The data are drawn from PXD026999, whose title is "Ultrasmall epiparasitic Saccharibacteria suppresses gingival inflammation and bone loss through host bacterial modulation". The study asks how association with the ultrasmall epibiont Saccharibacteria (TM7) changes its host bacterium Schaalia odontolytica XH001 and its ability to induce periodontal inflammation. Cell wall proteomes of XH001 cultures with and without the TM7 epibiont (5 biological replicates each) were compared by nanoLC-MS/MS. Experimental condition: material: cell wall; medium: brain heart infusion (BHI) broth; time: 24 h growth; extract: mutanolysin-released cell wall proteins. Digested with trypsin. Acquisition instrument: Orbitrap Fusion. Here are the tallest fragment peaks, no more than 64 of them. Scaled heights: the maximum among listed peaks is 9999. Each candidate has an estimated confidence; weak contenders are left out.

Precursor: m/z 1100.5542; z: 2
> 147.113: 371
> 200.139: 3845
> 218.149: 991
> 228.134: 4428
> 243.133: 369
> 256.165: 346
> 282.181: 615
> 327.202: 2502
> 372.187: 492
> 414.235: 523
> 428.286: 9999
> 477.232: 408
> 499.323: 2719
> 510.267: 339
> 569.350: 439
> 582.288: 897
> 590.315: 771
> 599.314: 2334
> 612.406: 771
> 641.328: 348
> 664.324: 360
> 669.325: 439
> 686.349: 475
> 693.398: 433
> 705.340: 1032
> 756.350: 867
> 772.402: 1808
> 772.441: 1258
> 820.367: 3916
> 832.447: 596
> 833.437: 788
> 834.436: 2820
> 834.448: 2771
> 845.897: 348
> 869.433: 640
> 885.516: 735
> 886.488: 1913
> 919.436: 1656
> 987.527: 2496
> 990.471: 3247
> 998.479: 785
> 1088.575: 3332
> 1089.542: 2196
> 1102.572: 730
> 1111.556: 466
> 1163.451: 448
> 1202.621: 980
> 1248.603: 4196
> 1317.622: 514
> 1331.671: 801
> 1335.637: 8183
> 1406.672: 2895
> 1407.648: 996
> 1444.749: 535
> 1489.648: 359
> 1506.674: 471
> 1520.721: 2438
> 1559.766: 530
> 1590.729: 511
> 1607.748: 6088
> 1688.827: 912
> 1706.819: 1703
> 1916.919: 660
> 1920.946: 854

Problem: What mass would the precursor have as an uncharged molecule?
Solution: 2199.094 Da. Working: subtract the proton mass 1.00728 from the m/z, then multiply by 2.

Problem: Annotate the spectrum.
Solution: 820.367 -> y7; 990.471 -> y9; 1089.542 -> y10; 919.436 -> y8; 705.340 -> y6; 1202.621 -> y11; 756.350 -> b8; 1331.671 -> y12; 998.479 -> b10; 590.315 -> y5; 869.433 -> b9; 1444.749 -> y13; 1559.766 -> y14; 1111.556 -> b11; 477.232 -> y4; 147.113 -> y1; 641.328 -> b7; 256.165 -> b3

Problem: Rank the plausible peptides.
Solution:
#1 AALEQGADIEIVAVN(+0.98)DLTDNK, 99%

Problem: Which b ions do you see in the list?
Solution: b3, b7, b8, b9, b10 and b11.

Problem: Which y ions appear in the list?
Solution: y1, y4, y5, y6, y7, y8, y9, y10, y11, y12, y13 and y14.